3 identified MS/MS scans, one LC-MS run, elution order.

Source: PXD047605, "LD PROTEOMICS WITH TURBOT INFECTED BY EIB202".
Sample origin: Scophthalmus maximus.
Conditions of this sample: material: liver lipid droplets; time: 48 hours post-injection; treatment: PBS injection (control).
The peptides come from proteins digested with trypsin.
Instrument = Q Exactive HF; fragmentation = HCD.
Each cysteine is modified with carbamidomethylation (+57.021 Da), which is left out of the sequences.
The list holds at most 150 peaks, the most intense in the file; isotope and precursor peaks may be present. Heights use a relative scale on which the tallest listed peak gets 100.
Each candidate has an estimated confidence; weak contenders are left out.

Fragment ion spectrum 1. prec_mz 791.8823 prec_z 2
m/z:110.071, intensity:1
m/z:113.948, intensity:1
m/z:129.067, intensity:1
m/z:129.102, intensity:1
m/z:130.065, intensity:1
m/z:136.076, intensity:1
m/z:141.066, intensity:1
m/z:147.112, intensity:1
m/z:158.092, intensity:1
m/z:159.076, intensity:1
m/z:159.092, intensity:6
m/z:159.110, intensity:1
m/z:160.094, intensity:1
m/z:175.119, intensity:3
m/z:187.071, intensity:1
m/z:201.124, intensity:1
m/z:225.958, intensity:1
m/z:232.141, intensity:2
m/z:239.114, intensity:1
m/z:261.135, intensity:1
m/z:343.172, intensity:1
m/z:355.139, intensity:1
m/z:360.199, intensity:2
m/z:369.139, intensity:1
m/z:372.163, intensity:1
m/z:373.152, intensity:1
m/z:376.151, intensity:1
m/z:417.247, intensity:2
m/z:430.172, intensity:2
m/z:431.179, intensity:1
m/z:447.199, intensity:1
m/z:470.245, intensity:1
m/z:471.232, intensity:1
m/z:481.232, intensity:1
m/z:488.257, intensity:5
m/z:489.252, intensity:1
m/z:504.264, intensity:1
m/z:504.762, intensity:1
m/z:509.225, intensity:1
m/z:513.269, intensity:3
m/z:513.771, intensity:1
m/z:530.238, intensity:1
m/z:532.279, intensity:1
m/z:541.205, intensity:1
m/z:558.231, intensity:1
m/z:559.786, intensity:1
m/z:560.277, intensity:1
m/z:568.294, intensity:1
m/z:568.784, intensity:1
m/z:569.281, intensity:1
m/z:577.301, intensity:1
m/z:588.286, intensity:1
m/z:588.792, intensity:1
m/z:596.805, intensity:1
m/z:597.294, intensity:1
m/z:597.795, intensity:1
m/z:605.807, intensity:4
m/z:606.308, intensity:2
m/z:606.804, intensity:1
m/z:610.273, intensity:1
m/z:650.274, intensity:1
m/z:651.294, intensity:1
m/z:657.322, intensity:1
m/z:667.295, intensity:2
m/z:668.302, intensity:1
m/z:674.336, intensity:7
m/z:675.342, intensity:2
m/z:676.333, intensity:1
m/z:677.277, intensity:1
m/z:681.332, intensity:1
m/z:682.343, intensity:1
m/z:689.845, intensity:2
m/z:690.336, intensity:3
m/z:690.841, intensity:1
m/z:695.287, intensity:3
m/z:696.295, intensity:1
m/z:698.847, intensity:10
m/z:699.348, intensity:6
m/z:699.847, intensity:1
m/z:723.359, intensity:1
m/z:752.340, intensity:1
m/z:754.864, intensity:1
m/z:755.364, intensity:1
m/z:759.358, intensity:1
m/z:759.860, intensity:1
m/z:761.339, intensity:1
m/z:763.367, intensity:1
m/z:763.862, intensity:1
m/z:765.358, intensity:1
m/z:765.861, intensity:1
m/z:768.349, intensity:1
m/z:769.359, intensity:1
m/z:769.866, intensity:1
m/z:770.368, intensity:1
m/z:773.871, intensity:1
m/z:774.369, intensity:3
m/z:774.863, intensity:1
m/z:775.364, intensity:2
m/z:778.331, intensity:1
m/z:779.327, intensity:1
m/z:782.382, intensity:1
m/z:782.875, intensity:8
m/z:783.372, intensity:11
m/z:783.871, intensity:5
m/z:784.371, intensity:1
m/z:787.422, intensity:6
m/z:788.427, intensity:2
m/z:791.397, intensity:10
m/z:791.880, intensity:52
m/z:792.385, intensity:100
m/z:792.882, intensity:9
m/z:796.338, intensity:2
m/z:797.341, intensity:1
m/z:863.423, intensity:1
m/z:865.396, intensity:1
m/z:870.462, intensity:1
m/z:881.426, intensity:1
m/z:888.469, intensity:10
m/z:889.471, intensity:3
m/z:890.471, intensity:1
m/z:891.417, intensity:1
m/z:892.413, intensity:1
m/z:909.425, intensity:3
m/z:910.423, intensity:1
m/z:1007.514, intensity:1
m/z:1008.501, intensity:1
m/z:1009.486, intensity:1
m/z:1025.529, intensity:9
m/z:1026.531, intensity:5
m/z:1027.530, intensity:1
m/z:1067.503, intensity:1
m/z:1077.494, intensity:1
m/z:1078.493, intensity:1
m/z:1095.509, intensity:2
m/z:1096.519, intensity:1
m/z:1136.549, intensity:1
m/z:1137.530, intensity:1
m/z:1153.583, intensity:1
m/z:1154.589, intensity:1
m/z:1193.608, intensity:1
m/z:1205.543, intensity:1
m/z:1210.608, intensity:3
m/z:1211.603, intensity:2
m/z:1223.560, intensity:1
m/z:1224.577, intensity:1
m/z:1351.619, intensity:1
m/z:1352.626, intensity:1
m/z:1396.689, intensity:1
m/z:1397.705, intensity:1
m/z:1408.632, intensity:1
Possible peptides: {"GEWGQHTLWQQGR": 0.99}
PTMs: none; Intensity explained: 60%; Cleavages seen: 12 of 12; Taxon: Scophthalmus maximus
Ion assignments:
y(1): 175.12
y(2): 232.14
y(3): 360.20
y(4): 488.26
y(5): 674.34
y(6): 787.42
y(7): 888.47
y(8): 1025.53
y(8)++: 513.27
y(9): 1153.58
y(9)++: 577.30
y(10): 1210.61
y(10)++: 605.81
y(11): 1396.69
y(11)++: 698.85
y(12)++: 763.37
b(2): 187.07
b(3): 373.15
b(4): 430.17
b(5): 558.23
b(6): 695.29
b(7): 796.34
b(8): 909.43
b(9): 1095.51
b(10): 1223.56
b(11): 1351.62
b(12): 1408.63
y(1)-NH3: 158.09
y(3)-NH3: 343.17
y(4)-H2O: 470.25
y(4)-NH3: 471.23
y(7)-H2O: 870.46
y(8)-H2O: 1007.51
y(8)-NH3: 1008.50
y(8)-H2O++: 504.26
y(9)-H2O++: 568.29
y(9)-NH3++: 568.78
y(10)-H2O++: 596.81
y(10)-NH3++: 597.29
y(11)-H2O++: 689.85
y(11)-NH3++: 690.34
b(3)-H2O: 355.14
b(5)-NH3: 541.21
b(6)-H2O: 677.28
b(7)-H2O: 778.33
b(8)-H2O: 891.42
b(9)-H2O: 1077.49
b(10)-H2O: 1205.54
a(2): 159.08
a(5): 530.24
a(6): 667.30
a(8): 881.43
a(9): 1067.50
prec-H2O++: 782.88
prec-NH3++: 783.37
prec++: 791.88
HT internal: 239.11
WGQH internal: 509.23
imm(H): 110.07
imm(W): 159.09
imm(W) M+1: 160.09
b(4) M+1: 431.18
y(8)-H2O++ M+1: 504.76
y(8)++ M+1: 513.77
y(9)-NH3++ M+1: 569.28
y(10)-NH3++ M+1: 597.80
y(10)++ M+1: 606.31
y(10)++ M+2: 606.80
a(6) M+1: 668.30
y(5) M+1: 675.34
y(11)-NH3++ M+1: 690.84
b(6) M+1: 696.30
y(11)++ M+1: 699.35
y(11)++ M+2: 699.85
y(12)++ M+1: 763.86
b(7)-H2O M+1: 779.33
prec-NH3++ M+1: 783.87
prec-NH3++ M+2: 784.37
y(6) M+1: 788.43
b(7) M+1: 797.34
y(7) M+1: 889.47
y(7) M+2: 890.47
b(8)-H2O M+1: 892.41
b(8) M+1: 910.42
y(8) M+1: 1026.53
y(8) M+2: 1027.53
b(9)-H2O M+1: 1078.49
b(9) M+1: 1096.52
y(9) M+1: 1154.59
y(10) M+1: 1211.60
b(11) M+1: 1352.63

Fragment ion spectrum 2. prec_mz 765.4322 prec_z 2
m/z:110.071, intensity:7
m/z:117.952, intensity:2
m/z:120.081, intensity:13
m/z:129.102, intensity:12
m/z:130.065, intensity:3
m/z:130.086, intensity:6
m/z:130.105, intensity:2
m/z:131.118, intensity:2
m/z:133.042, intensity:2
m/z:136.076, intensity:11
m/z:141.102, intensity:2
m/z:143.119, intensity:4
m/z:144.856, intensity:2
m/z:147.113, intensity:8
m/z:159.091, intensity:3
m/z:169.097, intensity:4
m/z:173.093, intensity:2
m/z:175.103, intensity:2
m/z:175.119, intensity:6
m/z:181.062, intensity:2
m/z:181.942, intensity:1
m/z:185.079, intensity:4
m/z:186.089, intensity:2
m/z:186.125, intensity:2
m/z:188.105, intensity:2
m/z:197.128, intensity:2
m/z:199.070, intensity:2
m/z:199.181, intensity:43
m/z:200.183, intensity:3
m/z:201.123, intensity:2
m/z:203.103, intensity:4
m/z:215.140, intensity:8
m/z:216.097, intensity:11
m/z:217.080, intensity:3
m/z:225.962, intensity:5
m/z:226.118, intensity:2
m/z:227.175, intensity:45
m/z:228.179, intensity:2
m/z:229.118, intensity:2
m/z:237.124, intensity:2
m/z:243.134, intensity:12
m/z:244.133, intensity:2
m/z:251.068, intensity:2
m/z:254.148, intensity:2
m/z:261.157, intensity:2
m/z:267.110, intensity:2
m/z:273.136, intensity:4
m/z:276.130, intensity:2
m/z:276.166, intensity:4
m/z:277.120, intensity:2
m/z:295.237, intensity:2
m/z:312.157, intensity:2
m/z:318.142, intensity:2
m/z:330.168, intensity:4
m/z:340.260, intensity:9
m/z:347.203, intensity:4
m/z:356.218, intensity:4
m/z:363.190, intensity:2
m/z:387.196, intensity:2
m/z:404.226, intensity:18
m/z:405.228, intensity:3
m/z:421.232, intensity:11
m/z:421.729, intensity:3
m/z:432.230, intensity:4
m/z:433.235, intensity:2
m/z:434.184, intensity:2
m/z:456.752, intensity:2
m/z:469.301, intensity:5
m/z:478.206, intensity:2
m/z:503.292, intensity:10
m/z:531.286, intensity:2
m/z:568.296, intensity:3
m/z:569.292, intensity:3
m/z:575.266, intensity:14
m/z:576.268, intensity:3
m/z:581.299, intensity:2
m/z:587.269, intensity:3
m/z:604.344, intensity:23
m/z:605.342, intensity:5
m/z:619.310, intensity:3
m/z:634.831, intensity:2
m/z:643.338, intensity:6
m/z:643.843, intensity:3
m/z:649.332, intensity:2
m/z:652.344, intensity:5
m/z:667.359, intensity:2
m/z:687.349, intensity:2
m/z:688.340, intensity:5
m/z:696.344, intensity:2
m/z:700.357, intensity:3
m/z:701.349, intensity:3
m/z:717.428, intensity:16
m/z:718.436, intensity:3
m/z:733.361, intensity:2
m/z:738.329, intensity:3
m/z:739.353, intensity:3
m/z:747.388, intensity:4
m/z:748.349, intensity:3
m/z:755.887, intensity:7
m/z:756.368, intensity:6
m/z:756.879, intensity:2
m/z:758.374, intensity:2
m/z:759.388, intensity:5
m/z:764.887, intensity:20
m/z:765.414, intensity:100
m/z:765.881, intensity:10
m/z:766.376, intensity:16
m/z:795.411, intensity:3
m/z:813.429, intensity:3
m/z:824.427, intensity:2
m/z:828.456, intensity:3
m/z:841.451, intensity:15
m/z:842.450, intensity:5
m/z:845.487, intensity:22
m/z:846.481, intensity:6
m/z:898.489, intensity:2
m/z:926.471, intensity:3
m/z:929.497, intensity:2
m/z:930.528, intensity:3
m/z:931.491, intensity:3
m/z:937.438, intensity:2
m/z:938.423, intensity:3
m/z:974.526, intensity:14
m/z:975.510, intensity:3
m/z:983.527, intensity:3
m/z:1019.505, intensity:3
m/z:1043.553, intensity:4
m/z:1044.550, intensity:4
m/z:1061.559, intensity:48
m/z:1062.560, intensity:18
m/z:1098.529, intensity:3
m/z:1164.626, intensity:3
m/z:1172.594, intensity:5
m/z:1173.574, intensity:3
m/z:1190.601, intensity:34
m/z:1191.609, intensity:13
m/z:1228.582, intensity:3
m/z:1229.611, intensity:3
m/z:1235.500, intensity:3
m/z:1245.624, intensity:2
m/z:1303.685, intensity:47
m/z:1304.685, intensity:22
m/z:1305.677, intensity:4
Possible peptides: {"IILESEQLTVGATR": 0.99}
PTMs: none; Intensity explained: 51%; Cleavages seen: 12 of 13
Ion assignments:
y(1): 175.12
y(2): 276.17
y(3): 347.20
y(4): 404.23
y(5): 503.29
y(6): 604.34
y(7): 717.43
y(8): 845.49
y(9): 974.53
y(10): 1061.56
y(10)++: 531.29
y(11): 1190.60
y(12): 1303.69
y(12)++: 652.34
b(2): 227.18
b(3): 340.26
b(4): 469.30
b(7): 813.43
y(4)-NH3: 387.20
y(8)-NH3: 828.46
y(10)-H2O: 1043.55
y(11)-H2O: 1172.59
y(11)-NH3: 1173.57
y(12)-H2O++: 643.34
b(6)-H2O: 667.36
a(2): 199.18
AT internal: 173.09
LT-H2O internal: 197.13
ES-H2O internal: 199.07
TV internal: 201.12
LT internal: 215.14
ES internal: 217.08
LE internal: 243.13
LES-H2O internal: 312.16
LES internal: 330.17
ILE internal: 356.22
a(2) M+1: 200.18
b(2) M+1: 228.18
y(4) M+1: 405.23
y(6) M+1: 605.34
y(12)-H2O++ M+1: 643.84
y(7) M+1: 718.44
y(10)-H2O M+1: 1044.55
y(10) M+1: 1062.56
y(11) M+1: 1191.61
y(12) M+1: 1304.69
y(12) M+2: 1305.68

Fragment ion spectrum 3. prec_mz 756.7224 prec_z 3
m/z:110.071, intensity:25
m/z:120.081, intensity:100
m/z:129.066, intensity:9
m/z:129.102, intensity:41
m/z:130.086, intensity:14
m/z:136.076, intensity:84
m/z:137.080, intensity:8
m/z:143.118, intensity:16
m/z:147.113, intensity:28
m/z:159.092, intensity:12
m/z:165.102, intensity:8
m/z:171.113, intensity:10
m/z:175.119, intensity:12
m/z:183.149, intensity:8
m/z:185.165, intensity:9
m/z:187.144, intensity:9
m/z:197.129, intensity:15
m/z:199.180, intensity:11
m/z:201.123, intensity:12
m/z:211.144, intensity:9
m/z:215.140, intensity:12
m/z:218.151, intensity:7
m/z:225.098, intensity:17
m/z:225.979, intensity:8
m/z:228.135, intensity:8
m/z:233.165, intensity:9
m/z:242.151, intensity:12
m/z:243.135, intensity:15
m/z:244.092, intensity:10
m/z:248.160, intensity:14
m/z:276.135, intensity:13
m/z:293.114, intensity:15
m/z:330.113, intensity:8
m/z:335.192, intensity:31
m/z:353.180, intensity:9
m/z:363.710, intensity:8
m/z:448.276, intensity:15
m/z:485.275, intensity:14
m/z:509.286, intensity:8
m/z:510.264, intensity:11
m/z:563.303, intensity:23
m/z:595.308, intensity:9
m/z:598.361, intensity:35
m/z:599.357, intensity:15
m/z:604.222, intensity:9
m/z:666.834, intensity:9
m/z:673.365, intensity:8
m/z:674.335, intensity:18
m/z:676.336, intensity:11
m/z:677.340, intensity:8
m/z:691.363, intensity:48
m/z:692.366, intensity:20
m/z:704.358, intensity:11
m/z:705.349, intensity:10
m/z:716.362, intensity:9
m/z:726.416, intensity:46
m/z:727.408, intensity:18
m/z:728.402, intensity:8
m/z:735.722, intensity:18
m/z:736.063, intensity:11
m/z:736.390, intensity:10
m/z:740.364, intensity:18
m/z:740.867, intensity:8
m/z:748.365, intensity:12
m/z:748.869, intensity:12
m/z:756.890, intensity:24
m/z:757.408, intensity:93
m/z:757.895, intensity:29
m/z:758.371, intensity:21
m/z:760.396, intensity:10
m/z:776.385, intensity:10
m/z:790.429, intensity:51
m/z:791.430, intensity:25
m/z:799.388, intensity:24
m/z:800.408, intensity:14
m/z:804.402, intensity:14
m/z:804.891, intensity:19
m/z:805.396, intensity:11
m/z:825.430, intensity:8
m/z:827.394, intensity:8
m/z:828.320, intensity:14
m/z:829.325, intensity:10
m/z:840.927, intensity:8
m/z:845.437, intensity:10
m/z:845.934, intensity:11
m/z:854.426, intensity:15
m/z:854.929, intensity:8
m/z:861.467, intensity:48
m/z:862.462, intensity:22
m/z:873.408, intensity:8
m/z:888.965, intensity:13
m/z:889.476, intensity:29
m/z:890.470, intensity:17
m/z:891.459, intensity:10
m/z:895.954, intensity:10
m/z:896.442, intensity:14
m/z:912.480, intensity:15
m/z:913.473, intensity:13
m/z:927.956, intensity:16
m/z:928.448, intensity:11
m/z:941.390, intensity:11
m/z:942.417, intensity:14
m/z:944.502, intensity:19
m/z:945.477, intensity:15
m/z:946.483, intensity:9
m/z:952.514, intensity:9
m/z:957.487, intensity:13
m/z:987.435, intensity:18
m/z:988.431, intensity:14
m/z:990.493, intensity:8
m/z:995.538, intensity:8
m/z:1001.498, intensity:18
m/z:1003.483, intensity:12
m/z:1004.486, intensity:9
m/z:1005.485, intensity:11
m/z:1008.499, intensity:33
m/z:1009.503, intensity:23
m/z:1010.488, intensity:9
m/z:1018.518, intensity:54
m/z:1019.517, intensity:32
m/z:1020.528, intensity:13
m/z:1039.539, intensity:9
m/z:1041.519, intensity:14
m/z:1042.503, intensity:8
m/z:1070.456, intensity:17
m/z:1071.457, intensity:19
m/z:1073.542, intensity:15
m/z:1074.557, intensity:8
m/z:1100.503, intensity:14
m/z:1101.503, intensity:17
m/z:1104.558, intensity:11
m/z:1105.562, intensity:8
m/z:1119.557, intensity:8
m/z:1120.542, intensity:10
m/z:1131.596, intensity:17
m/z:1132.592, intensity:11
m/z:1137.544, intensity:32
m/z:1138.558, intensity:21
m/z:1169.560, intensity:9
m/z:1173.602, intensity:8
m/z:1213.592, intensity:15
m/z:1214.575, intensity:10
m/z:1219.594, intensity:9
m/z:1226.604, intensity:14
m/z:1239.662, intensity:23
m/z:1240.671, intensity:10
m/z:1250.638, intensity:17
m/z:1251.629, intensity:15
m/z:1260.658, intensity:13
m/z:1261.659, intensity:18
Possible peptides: {"KQDLIQYELEM[Oxidation]AVQDLSTK": 0.99}
PTMs: oxidation on M11; Intensity explained: 46%; Cleavages seen: 15 of 18
Ion assignments:
y(1): 147.11
y(2): 248.16
y(3): 335.19
y(4): 448.28
y(5): 563.30
y(6): 691.36
y(7): 790.43
y(8): 861.47
y(9): 1008.50
y(10): 1137.54
y(11): 1250.64
b(4): 485.28
b(4)++: 243.14
b(5): 598.36
b(6): 726.42
b(6)++: 363.71
b(7): 889.48
b(8): 1018.52
b(9): 1131.60
b(10): 1260.66
y(1)-H2O: 129.10
y(1)-NH3: 130.09
y(3)-H2O++: 159.09
y(6)-NH3: 674.34
y(9)-CH4SO: 944.50
y(9)-H2O: 990.49
y(10)-CH4SO: 1073.54
y(14)-NH3++: 827.39
b(2)-H2O++: 120.08
b(8)-NH3: 1001.50
AV-CO internal: 143.12
AV internal: 171.11
LS internal: 201.12
VQ internal: 228.14
IQ internal: 242.15
QD internal: 244.09
YE internal: 293.11
imm(Y): 136.08
imm(Y) M+1: 137.08
y(6) M+1: 692.37
y(7) M+1: 791.43
y(9) M+1: 1009.50
b(8) M+1: 1019.52
b(8) M+2: 1020.53
b(9) M+1: 1132.59
y(10) M+1: 1138.56
b(10) M+1: 1261.66